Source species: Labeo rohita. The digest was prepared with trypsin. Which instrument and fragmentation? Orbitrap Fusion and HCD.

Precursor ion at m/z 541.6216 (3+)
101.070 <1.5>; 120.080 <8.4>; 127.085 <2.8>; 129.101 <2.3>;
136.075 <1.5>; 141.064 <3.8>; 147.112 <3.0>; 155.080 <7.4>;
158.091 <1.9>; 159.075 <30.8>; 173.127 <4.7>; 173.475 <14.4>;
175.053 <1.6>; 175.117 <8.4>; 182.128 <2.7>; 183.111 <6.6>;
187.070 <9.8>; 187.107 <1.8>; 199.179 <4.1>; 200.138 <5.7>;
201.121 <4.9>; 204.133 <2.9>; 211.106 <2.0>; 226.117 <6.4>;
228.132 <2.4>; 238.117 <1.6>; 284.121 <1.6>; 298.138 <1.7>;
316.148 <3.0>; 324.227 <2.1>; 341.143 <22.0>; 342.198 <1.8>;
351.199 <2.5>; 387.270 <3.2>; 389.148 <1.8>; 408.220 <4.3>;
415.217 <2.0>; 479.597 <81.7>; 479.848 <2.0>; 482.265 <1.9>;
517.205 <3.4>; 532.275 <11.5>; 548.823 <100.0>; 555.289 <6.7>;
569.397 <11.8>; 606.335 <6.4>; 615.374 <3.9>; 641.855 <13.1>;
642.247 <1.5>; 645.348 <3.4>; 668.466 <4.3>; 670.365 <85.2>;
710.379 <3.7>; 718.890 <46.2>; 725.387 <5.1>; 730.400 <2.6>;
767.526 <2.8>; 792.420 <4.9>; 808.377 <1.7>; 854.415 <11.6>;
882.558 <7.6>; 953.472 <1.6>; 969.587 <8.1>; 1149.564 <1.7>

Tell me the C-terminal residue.
Arginine [R].

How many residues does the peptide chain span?
15 amino acid residues.

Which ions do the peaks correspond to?
175.117,y1+ +R
387.270,y3+ +VL
615.374,y5+ +VE
730.400,y6+ +D
548.823,y9++ +PLR
606.335,y10++ +D
641.855,y11++ +A
670.365,y12++ +G
718.890,y13++ +P
479.597,y13+++
187.070,b2+ +DA
284.121,b3+ +P
341.143,b4+ +G
158.091,y1-NH3+
710.379,y13-NH3++
159.075,a2+
127.085,internal PG-CO
155.080,internal PG
226.117,internal APG
342.198,internal EVL
482.265,internal DPLR

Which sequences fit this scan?
DAPGADPLRDVEVLR (prob. 99%)
Likely co-fragmented peptide: QMEQVSQFLNAAEK, charge 3, m/z 541.60; its peaks: y1+ 147.112, b3+ 389.148, b4+ 517.205, y6+ 645.348, y7+ 792.420